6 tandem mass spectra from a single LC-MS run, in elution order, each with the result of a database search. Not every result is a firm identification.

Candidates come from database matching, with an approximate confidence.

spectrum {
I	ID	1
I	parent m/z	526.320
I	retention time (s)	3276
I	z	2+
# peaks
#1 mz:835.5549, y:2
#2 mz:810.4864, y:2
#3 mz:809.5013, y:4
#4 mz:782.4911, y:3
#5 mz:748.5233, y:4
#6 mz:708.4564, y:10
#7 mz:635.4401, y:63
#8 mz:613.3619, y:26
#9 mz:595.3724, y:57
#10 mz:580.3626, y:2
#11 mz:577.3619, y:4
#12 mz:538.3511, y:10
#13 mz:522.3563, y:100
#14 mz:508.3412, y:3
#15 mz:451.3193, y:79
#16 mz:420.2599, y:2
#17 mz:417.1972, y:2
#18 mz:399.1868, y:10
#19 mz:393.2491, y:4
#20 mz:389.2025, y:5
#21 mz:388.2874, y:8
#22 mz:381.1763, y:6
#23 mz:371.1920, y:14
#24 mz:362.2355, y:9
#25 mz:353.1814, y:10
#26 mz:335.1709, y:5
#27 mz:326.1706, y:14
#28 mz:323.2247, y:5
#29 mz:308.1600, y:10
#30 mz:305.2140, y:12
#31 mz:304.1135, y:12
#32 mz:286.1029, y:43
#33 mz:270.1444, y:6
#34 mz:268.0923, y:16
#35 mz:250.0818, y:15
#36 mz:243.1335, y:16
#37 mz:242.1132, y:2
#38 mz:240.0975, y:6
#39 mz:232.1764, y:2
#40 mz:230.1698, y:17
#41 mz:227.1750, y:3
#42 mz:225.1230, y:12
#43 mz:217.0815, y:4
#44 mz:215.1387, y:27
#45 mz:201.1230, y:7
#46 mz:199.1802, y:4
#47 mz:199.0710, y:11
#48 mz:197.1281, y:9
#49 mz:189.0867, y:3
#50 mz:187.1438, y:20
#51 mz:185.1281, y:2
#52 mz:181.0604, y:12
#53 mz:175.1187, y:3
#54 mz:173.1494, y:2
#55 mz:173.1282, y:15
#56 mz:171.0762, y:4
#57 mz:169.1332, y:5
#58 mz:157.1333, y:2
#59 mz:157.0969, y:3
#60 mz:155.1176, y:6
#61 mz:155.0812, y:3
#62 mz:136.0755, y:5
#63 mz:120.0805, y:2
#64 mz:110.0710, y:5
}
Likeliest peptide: ESSILAK[TMTpro] 98%
Assignments: 522.3563 (y2+), 451.3193 (y1+), 635.4401 (y3+), 286.1029 (b3-H2O+), 173.1282 (int. SI-CO), 304.1135 (b3+), 305.2140 (whole tag), 199.0710 (b2-H2O+), 399.1868 (b4-H2O+), 201.1230 (int. SI), 389.2025 (a4+), 748.5233 (y4+), 217.0815 (b2+), 199.1802 (int. IL-CO), 189.0867 (a2+), 227.1750 (int. IL), 417.1972 (b4+), 157.1333 (int. LA-CO), 185.1281 (int. LA), 835.5549 (y5+)

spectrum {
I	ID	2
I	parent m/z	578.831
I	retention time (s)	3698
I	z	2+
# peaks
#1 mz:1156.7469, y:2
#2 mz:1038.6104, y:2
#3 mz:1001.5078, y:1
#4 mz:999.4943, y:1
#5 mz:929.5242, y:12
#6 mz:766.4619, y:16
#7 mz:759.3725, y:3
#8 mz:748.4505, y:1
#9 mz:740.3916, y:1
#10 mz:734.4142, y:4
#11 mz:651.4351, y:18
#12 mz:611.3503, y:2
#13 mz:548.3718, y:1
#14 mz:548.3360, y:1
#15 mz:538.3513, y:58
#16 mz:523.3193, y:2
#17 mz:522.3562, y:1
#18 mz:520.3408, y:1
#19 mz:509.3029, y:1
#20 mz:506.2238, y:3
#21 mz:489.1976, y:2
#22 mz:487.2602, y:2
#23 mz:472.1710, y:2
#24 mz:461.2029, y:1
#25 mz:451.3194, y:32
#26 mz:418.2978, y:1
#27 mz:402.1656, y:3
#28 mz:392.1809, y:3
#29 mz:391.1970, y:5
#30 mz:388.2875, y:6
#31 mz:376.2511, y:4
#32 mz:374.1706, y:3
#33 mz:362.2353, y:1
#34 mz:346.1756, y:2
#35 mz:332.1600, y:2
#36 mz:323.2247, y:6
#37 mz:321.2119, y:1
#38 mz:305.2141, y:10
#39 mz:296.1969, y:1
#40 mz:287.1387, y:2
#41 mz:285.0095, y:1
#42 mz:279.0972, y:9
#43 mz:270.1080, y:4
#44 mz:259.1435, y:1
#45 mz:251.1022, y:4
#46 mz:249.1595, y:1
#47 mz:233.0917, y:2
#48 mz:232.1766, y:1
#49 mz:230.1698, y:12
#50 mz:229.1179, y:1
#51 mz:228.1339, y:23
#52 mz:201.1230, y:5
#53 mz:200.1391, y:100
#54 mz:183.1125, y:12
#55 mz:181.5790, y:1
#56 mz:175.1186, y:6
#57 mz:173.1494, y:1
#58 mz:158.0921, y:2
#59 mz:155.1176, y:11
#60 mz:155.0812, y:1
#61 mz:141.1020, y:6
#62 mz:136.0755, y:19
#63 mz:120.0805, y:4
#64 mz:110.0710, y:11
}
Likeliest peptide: NIYDISK[TMTpro] 98%
Assignments: 200.1391 (a2+), 538.3513 (y2+), 451.3194 (y1+), 228.1339 (b2+), 136.0755 (immonium Y), 651.4351 (y3+), 766.4619 (y4+), 929.5242 (y5+), 183.1125 (int. IS-H2O), 305.2141 (whole tag), 279.0972 (int. YD), 201.1230 (int. IS), 391.1970 (b3+), 251.1022 (int. YD-CO), 506.2238 (b4+), 392.1809 (int. IYD), 374.1706 (b3-NH3+), 489.1976 (b4-NH3+), 520.3408 (y2-H2O+), 229.1179 (int. DI), 748.4505 (y4-H2O+)

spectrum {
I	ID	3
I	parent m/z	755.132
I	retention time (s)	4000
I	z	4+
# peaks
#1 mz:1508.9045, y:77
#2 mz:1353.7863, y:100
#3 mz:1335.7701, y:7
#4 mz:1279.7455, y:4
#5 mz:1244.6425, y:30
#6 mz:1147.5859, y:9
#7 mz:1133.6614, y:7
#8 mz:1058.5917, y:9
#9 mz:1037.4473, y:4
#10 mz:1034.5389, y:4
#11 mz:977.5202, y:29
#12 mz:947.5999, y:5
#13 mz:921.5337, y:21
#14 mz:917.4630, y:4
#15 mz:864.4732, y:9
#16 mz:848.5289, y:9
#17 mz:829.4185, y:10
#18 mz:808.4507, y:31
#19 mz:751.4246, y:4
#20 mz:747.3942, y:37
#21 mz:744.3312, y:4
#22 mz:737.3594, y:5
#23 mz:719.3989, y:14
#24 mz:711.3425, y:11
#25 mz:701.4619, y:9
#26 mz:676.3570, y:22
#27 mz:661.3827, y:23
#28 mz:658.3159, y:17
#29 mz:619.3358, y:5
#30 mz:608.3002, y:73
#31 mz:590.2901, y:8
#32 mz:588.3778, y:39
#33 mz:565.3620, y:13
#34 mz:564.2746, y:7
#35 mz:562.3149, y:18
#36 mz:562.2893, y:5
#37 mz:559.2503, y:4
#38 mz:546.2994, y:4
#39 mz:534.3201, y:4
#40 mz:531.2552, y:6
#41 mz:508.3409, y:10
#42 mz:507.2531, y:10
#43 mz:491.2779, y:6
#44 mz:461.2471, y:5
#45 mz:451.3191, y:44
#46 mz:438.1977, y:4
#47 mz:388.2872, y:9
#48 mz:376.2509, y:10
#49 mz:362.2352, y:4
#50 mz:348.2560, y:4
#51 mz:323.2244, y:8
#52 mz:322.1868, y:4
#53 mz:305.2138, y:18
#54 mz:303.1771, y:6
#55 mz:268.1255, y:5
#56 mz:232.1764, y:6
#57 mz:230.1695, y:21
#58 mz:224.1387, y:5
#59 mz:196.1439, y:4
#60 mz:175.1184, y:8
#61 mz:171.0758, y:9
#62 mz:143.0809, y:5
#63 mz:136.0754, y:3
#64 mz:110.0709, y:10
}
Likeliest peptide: [TMTpro]-GEQGAP[Oxidation]GPSGFQGLP[Oxidation]GPP[Oxidation]GP[Oxidation]P[Oxidation]GEGGK[TMTpro] 65%; else [TMTpro]-GEQGAP[Oxidation]GP[Oxidation]SGFQGLPGPP[Oxidation]GP[Oxidation]P[Oxidation]GEGGK[TMTpro] 5%
The doubt is over which residue is modified.
Assignments under the best match: 451.3191 (y1+), 747.3942 (b5+), 1244.6425 (y10+), 977.5202 (y7+), 676.3570 (b4+), 305.2138 (whole tag), 719.3989 (a5+), 565.3620 (y3+), 508.3409 (y2+), 1147.5859 (y9+), 864.4732 (y6+), 491.2779 (b2+), 619.3358 (b3+), 917.4630 (b7+), 1034.5389 (y8+), 751.4246 (y5+), 438.1977 (int. P[Oxidation]GPP[Oxidation]G), 362.2352 (b1+), 559.2503 (int. P[Oxidation]GPSGF)

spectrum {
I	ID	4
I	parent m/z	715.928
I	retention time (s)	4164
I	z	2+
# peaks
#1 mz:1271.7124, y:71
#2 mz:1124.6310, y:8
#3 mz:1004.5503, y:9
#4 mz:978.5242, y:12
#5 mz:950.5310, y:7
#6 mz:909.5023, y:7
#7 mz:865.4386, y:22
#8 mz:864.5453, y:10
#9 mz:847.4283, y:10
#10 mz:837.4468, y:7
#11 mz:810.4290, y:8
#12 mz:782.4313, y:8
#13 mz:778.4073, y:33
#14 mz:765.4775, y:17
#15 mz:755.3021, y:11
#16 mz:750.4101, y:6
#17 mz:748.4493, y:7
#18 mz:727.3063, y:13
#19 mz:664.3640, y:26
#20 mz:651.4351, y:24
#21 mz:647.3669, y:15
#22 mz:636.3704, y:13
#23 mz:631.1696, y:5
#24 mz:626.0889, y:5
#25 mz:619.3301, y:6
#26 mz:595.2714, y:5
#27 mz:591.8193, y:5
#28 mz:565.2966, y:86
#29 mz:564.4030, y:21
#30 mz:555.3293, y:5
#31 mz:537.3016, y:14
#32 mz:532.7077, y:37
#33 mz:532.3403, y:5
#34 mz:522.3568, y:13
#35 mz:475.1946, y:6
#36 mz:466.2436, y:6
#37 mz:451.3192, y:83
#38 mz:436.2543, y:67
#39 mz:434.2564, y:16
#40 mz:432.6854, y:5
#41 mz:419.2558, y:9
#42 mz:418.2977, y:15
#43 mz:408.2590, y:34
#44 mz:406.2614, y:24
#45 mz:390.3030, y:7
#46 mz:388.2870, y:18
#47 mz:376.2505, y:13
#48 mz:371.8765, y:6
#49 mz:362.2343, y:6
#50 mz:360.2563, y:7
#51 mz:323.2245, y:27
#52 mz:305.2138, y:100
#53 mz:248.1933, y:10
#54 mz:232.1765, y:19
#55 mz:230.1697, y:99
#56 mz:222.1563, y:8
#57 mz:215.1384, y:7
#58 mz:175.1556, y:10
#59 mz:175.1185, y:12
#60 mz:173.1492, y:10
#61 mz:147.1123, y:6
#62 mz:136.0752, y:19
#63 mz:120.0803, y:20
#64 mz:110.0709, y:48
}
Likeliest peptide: [TMTpro]-MEVNSLK[TMTpro] via the M+2 peak 99%
Assignments: 305.2138 (whole tag), 565.2966 (b2+), 451.3192 (y1+), 436.2543 (b1+), 408.2590 (a1+), 778.4073 (b4+), 664.3640 (b3+), 651.4351 (y3+), 865.4386 (b5+), 564.4030 (y2+), 765.4775 (y4+), 537.3016 (a2+), 636.3704 (a3+), 978.5242 (b6+), 847.4283 (b5-H2O+), 864.5453 (y5+), 748.4493 (y4-NH3+), 950.5310 (a6+), 837.4468 (a5+), 750.4101 (a4+)

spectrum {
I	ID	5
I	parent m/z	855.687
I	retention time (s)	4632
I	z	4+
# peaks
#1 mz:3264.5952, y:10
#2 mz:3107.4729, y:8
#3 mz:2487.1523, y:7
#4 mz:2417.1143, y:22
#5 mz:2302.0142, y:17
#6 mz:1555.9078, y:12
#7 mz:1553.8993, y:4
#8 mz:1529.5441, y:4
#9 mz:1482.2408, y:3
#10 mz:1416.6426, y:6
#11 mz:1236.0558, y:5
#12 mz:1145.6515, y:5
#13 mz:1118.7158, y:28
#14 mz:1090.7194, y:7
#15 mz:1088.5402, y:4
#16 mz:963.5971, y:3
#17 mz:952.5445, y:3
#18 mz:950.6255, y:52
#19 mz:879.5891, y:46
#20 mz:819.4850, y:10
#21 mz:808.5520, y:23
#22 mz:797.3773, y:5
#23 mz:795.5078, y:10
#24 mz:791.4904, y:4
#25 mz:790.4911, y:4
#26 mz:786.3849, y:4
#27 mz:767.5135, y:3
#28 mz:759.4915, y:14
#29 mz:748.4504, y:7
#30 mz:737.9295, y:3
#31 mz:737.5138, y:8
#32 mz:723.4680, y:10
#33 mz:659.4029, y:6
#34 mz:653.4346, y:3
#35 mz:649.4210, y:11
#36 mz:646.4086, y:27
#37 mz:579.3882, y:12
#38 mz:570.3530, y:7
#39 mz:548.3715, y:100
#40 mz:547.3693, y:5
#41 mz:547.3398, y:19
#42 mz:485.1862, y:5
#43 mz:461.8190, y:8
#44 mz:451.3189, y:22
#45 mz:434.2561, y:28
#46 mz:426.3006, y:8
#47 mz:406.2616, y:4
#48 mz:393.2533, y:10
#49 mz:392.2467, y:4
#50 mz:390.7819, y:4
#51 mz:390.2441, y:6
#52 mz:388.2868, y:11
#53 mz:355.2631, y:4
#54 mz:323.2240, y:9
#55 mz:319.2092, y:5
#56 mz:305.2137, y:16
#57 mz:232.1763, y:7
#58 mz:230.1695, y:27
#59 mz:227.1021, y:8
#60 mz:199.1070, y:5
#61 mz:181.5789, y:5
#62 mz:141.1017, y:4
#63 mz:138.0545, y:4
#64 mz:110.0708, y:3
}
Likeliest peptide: [TMTpro]-K[TMTpro]AAAPAPEEEMDEC[Carbamidomethyl]EQALAAEPK[TMTpro] plus a sodium ion in place of a proton (+21.982 Da), site not determined 90%
Assignments: 548.3715 (y2+), 950.6255 (b4+), 879.5891 (b3+), 1118.7158 (b6+), 808.5520 (b2+), 2417.1143 (b16+), 451.3189 (y1+), 2302.0142 (y17+), 305.2137 (whole tag), 819.4850 (y5+), 737.5138 (b1+), 227.1021 (int. PE), 1090.7194 (a6+), 748.4504 (y4+), 659.4029 (y3-H2O+), 485.1862 (int. PEEE), 1236.0558 (b17-NH3++), 199.1070 (int. PE-CO), 786.3849 (y11++)

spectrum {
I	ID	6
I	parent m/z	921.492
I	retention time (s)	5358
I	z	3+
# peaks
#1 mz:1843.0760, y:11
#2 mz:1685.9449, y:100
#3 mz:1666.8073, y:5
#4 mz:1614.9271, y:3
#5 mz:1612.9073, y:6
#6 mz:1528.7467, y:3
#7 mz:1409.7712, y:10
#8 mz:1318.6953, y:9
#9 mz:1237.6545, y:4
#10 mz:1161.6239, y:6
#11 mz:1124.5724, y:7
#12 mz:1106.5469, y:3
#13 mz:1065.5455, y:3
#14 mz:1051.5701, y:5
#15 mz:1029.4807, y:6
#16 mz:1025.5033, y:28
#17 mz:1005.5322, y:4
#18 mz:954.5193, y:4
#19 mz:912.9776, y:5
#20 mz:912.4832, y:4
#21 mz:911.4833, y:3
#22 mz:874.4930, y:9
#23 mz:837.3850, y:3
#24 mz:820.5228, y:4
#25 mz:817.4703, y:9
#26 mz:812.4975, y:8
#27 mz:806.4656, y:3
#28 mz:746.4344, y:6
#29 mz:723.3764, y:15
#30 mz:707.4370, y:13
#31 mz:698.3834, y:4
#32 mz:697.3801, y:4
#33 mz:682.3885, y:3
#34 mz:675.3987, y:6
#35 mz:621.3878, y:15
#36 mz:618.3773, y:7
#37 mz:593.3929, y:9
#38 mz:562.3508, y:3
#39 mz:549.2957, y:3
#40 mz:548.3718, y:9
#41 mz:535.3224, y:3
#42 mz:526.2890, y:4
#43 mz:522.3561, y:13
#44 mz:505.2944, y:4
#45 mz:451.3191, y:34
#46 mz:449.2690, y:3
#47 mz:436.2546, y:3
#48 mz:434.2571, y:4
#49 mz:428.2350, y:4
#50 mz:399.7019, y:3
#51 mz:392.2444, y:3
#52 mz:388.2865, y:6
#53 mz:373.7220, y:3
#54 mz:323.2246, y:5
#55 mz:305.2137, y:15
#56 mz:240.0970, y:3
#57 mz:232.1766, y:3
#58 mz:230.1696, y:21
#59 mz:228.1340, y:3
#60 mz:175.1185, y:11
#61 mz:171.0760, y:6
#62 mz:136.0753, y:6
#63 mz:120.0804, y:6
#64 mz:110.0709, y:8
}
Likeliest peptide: [TMTpro]-EALGAAGMVGLP[Oxidation]GPP[Oxidation]GPP[Oxidation]GYP[Oxidation]GK[TMTpro] 70%
Assignments: 451.3191 (y1+), 305.2137 (whole tag), 621.3878 (y3+), 1318.6953 (y10+), 874.4930 (b7+), 817.4703 (b6+), 618.3773 (b3+), 746.4344 (b5+), 1161.6239 (b10+), 136.0753 (immonium Y), 675.3987 (b4+), 1051.5701 (y7+), 954.5193 (y6+), 505.2944 (b2+), 526.2890 (y7++), 1005.5322 (b8+), 434.2571 (b1+)

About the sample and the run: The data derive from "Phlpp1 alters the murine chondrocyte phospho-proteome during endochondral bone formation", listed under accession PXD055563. Taxon: Mus musculus. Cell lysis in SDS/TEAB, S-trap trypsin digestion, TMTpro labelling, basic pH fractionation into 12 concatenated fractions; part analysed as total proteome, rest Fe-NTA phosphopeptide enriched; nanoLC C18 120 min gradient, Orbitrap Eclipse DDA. Recorded for this sample: material: chondrocytes; extract: total protein (unenriched); fraction: 09. Cleaved with trypsin.